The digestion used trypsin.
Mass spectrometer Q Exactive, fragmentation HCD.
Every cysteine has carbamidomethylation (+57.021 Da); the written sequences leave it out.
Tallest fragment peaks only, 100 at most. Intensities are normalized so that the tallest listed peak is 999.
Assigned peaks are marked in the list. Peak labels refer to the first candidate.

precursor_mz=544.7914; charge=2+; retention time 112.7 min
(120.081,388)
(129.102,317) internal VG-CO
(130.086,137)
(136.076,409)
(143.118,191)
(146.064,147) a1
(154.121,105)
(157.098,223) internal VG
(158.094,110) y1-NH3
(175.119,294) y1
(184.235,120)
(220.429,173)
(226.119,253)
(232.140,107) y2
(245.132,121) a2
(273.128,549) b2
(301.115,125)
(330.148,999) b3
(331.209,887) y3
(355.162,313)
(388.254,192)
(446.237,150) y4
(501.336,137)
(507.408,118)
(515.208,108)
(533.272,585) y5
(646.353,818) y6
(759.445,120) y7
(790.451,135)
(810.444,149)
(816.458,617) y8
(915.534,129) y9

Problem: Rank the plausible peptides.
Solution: (ac)-MVGLLSDVGR
Conf.: 99%
Other candidates: none

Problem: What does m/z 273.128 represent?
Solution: The ion observed at m/z 273.128 is b2. It represents the first 2 residues (MV), charge 1+.

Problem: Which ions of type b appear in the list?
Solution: b2 and b3.

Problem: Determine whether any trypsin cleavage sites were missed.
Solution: It has none.